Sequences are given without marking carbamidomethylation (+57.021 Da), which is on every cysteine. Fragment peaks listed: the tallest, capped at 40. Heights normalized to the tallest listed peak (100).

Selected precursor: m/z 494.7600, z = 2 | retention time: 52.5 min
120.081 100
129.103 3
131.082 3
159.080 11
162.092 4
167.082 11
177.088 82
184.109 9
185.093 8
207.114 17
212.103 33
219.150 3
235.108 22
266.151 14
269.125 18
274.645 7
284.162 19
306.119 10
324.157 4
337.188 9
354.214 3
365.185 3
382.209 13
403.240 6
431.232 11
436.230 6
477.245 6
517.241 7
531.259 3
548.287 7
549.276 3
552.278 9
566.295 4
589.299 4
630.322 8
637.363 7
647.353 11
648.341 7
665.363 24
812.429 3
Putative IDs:
1. IGPNPSVFSA	90%
Mods: none | Calculated mass: 987.5025 Da | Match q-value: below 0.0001 | From protein: Oxidoreductase, aldo/keto reductase family (BruAb2_0178, Q579R2) | Location: 266-275 | Organism: Brucella abortus
Peak labels:
- 177.088: y2 +SA
- 324.157: y3 +F
- 382.209: b4
- 566.295: b6 +PS
- 665.363: b7 +V
- 812.429: b8 +F
- 589.299: y6-H2O
- 365.185: b4-NH3
- 548.287: b6-H2O
- 647.353: b7-H2O
- 648.341: b7-NH3
- 354.214: a4
- 167.082: internal PS-H2O
- 184.109: internal PN-CO
- 185.093: internal PS
- 207.114: internal FS-CO
- 212.103: internal PN
- 235.108: internal FS
- 266.151: internal PSV-H2O
- 269.125: internal GPN
- 284.162: internal PSV
- 431.232: internal PSVF
- 120.081: imm. F

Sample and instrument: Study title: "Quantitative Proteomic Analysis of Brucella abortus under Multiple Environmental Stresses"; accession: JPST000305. Organism(s): Brucella abortus. Protease for the digest: trypsin. Instrument: Q Exactive.